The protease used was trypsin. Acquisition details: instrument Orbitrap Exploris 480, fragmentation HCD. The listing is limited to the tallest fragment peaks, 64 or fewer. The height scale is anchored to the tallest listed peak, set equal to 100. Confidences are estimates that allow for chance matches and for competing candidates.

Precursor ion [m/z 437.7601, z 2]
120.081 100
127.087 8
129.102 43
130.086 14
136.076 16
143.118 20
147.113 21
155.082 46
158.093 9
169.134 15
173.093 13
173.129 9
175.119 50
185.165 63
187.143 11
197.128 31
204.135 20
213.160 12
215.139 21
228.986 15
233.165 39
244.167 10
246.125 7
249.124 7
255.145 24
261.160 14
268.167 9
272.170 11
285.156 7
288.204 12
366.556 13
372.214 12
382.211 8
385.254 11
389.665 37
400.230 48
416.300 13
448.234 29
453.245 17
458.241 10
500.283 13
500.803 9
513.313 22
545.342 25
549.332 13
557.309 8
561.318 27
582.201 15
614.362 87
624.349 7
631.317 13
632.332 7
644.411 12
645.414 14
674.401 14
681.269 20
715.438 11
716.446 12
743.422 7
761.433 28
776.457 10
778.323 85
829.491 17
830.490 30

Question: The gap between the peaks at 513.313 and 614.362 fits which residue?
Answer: For a gap of 101.049, the match is threonine (T), with residue mass 101.048.

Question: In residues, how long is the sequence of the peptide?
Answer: It has 8 residues.

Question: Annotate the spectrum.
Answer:
m/z 120.081: immonium F
m/z 614.362: y6
m/z 175.119: y1
m/z 400.230: y4
m/z 233.165: a2
m/z 761.433: y7
m/z 255.145: y2-NH3
m/z 513.313: y5
m/z 261.160: b2
m/z 372.214: y7-H2O^2
m/z 272.170: y2
m/z 158.093: y1-NH3
m/z 743.422: y7-H2O

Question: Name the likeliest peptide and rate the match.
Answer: {"IFTIGAPR": "99%"}

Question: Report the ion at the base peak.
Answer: Assignment for m/z 120.081: immonium F, i.e. the immonium ion of phenylalanine.